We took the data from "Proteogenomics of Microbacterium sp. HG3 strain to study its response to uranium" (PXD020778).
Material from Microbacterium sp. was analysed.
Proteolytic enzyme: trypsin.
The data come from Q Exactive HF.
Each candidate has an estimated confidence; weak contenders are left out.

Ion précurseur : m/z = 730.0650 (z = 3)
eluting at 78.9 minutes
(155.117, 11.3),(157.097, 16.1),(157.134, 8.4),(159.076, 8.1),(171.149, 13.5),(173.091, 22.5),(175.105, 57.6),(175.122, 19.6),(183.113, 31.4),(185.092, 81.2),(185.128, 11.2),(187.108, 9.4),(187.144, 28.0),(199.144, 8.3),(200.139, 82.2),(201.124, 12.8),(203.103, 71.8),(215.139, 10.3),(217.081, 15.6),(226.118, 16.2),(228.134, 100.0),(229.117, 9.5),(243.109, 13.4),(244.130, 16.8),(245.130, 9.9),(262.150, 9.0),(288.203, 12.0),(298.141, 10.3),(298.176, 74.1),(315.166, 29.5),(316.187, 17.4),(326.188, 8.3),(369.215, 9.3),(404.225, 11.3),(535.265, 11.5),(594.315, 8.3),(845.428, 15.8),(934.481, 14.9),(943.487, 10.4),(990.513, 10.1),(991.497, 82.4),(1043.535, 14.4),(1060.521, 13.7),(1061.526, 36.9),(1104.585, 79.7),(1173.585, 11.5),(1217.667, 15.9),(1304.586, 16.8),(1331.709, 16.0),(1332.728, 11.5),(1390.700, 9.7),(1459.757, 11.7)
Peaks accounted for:
mz,ion
175.122,y1 +R
262.150,y2 +S
404.225,y4 +AA
535.265,y5 +M
934.481,y9
991.497,y10 +G
1104.585,y11 +L
1217.667,y12 +L
1331.709,y13 +N
1459.757,y14 +Q
203.103,b2 +TT
316.187,b3 +I
185.092,b2-H2O
298.176,b3-H2O
369.215,b4-H2O
175.105,a2
157.134,int IA-CO
159.076,int AS
173.091,int AT
185.128,int IA
187.144,int TI-CO
200.139,int VQ-CO
215.139,int TI
228.134,int VQ
243.109,int QN
244.130,int DK
315.166,int ATAA
Possible sequences: {"TTIATAAVQNLLGGDKVMAASR": 0.99}
Modified residues: none
Share of listed intensity explained: 73%
Bonds covered: 12 of 21
Measured neutral mass: 2187.173 Da